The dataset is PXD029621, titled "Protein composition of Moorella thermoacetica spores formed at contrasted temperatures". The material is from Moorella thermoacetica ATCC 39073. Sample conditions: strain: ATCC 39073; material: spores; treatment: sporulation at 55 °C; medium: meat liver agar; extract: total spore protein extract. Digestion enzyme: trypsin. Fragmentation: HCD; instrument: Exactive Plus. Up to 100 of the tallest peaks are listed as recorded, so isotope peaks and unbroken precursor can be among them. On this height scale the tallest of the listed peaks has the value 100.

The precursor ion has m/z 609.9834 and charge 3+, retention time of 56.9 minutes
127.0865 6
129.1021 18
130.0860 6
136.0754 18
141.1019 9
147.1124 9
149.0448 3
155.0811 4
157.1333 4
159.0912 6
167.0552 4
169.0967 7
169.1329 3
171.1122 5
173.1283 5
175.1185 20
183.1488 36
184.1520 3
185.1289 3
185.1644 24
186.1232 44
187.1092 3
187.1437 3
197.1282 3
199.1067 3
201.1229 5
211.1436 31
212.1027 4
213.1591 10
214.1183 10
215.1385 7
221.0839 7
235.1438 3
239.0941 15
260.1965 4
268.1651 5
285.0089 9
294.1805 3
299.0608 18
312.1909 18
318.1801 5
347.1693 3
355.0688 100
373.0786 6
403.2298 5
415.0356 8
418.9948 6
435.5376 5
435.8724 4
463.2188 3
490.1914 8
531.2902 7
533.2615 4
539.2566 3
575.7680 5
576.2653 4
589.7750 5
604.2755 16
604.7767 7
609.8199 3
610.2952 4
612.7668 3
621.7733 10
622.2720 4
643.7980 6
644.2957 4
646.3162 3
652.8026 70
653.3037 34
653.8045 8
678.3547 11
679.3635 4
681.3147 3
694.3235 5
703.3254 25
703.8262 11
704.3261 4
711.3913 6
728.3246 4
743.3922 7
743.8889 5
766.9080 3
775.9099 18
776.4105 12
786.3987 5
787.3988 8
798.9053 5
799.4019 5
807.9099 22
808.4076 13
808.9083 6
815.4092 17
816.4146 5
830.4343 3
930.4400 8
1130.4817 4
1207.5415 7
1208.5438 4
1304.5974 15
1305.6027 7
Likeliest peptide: NVEEEIRHETAM[Oxidation]LIK
Reliability: good, 90%
Competing matches: -
Molecular formula: C77H130N22O27S; Monoisotopic mass: 1826.9196 Da; Precursor mass error: +4.8 ppm; Cleavages seen: 5 of 14; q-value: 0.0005; Protein match: Ribonuclease Y (rny, Q2RJJ4); Protein's organism: Moorella thermoacetica
What each peak is: 129.1021 = y1-H2O, 130.0860 = y1-NH3, 147.1124 = y1, 186.1232 = a2, 187.1437 = y3++, 214.1183 = b2, 260.1965 = y2, 711.3913 = y12-CH4SO++, 728.3246 = b12++, 743.3922 = y12++, 743.8889 = y12++ isotope, 775.9099 = y13-CH4SO++, 776.4105 = y13-CH4SO++ isotope, 798.9053 = y13-H2O++, 799.4019 = y13-NH3++, 807.9099 = y13++, 808.4076 = y13++ isotope, 808.9083 = y13++ 2nd isotope